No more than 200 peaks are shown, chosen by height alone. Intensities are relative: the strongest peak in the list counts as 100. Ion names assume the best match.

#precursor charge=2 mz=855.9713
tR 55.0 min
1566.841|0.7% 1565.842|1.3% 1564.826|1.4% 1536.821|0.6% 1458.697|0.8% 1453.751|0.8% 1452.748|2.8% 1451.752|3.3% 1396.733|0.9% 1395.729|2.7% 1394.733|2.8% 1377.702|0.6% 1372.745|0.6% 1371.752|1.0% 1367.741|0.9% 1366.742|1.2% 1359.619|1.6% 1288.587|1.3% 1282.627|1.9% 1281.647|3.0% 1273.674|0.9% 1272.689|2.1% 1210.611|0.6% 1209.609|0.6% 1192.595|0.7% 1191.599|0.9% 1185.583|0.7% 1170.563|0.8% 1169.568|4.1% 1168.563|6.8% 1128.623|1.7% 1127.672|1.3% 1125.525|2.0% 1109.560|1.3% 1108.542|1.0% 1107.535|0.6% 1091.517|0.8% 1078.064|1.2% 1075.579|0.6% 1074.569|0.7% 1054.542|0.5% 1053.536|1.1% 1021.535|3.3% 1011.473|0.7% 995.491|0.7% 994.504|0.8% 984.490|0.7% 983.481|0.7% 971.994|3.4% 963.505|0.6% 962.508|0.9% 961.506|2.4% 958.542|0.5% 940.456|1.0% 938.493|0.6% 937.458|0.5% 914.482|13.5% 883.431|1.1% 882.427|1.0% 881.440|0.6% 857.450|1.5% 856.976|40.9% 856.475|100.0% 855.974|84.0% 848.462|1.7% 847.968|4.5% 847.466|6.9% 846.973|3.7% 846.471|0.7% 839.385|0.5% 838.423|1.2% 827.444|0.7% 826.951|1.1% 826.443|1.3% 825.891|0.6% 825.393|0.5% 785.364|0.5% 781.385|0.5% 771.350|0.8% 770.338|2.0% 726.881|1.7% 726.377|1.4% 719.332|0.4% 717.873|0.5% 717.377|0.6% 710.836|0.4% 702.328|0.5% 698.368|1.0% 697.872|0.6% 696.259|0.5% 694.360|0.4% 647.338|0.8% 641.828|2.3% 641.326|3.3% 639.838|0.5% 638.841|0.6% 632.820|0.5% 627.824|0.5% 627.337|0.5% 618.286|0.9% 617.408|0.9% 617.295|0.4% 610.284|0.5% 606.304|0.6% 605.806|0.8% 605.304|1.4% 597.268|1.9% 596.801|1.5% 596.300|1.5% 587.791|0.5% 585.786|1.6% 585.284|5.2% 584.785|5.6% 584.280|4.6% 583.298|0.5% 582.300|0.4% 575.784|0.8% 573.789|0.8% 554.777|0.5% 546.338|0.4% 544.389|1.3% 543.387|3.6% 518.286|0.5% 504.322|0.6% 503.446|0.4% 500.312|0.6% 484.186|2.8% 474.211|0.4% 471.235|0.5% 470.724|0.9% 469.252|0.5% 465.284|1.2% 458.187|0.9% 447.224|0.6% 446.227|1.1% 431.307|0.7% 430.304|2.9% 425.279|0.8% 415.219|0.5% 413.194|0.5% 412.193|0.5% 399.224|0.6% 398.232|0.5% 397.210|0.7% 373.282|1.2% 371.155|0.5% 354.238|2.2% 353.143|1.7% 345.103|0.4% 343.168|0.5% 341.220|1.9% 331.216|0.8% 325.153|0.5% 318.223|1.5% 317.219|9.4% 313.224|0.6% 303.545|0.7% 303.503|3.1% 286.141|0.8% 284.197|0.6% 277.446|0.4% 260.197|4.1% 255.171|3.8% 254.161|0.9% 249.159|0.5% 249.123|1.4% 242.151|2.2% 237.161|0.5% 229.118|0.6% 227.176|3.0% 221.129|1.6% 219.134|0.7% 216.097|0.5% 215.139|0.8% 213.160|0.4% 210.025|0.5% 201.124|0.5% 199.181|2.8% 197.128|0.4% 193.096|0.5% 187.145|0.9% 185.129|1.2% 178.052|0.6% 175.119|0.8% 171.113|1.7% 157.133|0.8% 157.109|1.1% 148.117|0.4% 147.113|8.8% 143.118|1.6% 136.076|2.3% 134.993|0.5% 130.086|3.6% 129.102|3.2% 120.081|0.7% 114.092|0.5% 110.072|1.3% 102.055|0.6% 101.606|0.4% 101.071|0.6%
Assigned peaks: 147.113 is y1, 260.197 is y2, 317.219 is y3, 430.304 is y4, 543.387 is y5, 1127.672 is y11, 254.161 is b2, 469.252 is b4, 584.280 is b5, 770.338 is b7, 883.431 is b8, 940.456 is b9, 470.724 is b9^2+, 1053.536 is b10, 1168.563 is b11, 584.785 is b11^2+, 1281.647 is b12, 641.326 is b12^2+, 1394.733 is b13, 697.872 is b13^2+, 1451.752 is b14, 726.377 is b14^2+, 1564.826 is b15, 129.102 is y1-H2O, 130.086 is y1-NH3, 1536.821 is y15-H2O, 575.784 is b11-H2O^2+, 632.820 is b12-NH3^2+, 1377.702 is b13-NH3, 717.377 is b14-H2O^2+, 1366.742 is a13, 846.973 is prec-H2O^2+, 847.466 is prec-NH3^2+, 855.974 is prec^2+, 143.118 is internal LG-CO, 171.113 is internal LG, 199.181 is internal LI-CO, 201.124 is internal LD-CO, 216.097 is internal NT, 227.176 is internal LI, 229.118 is internal LD, 284.197 is internal LGL, 286.141 is internal GLD, 399.224 is internal LGLD, 102.055 is imm. E, 148.117 is y1 13C, 318.223 is y3 13C, 431.307 is y4 13C, 544.389 is y5 13C, 585.284 is b11^2+ 13C, 585.786 is b11^2+ 13C2, 641.828 is b12^2+ 13C, 698.368 is b13^2+ 13C, 717.873 is b14-H2O^2+ 13C, 726.881 is b14^2+ 13C, 847.968 is prec-NH3^2+ 13C, 848.462 is prec-NH3^2+ 13C2, 856.475 is prec^2+ 13C, 856.976 is prec^2+ 13C2, 1054.542 is b10 13C, 1169.568 is b11 13C, 1170.563 is b11 13C2, 1367.741 is a13 13C, 1395.729 is b13 13C, 1396.733 is b13 13C2, 1452.748 is b14 13C, 1453.751 is b14 13C2, 1565.842 is b15 13C, 1566.841 is b15 13C2
Proposed peptide: RPNTDGELGLDLIGIK
Confidence: 99%
Competing matches: none
Modifications: none; Molecular formula: C74H127N21O25; Theoretical neutral mass: 1709.9312 Da; Mass error: -1.8 ppm; Bond coverage: 12 of 15; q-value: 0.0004; From protein: Dihydrolipoyl dehydrogenase (lpdA, A0ABT6TFS5); Residues whose order the peaks leave open: R1-P2, N3-T4, G6-E7

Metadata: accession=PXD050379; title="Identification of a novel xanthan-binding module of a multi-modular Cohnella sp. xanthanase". This one is from Cohnella sp. Recorded for this sample: strain: 56 VKM B-36720; genome: JAZDQE000000000; material: culture supernatant (secretome); extract: in-gel tryptic digest. Digest: trypsin. Setup: Q Exactive HF, HCD.